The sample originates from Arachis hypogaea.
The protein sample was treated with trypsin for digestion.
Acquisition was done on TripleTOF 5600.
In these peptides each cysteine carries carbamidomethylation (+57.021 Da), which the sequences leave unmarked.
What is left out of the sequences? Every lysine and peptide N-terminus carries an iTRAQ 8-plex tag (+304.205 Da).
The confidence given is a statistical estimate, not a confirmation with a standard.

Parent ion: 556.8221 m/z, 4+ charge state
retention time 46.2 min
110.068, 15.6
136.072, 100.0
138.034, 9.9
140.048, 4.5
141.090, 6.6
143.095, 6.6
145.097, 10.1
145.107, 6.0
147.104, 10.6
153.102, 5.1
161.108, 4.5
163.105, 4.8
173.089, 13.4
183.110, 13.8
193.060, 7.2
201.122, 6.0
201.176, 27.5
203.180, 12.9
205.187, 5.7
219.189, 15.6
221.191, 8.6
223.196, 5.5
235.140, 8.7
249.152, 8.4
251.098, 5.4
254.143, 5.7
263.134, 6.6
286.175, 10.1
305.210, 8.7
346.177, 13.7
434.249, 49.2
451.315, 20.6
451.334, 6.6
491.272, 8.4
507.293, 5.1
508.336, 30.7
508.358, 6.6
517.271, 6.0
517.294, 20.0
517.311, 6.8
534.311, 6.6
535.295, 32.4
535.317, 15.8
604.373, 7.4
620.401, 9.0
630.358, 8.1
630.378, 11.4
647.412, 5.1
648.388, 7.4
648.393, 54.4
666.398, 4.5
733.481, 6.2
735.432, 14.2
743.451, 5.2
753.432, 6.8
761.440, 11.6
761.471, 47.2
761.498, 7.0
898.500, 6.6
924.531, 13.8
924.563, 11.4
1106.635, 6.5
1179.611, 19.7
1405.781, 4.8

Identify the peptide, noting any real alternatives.
ETLLYVTALYSGTGK
Posterior probability: 0.99

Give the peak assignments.
136.07 (Imm-Y), 648.39 (y_4-H2O+), 434.25 (b_1+), 761.47 (b_4+), 535.30 (b_2+), 508.34 (y_2+), 451.32 (y_1+), 517.29 (b_2-H2O+), 735.43 (y_5-H2O+), 924.53 (b_5+), 630.38 (b_3-H2O+), 286.18 (internal TAL), 620.40 (a_3+), 305.21 (cleaved tag), 648.39 (b_3+), 753.43 (y_5+), 898.50 (y_6-H2O+), 1106.64 (b_7-H2O+), 743.45 (b_4-H2O+), 666.40 (y_4+)

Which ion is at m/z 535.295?
The ion at m/z 535.295 is b_2+, corresponding to the first 2 residues (ET), charge 1+.

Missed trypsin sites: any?
Missed cleavages: none.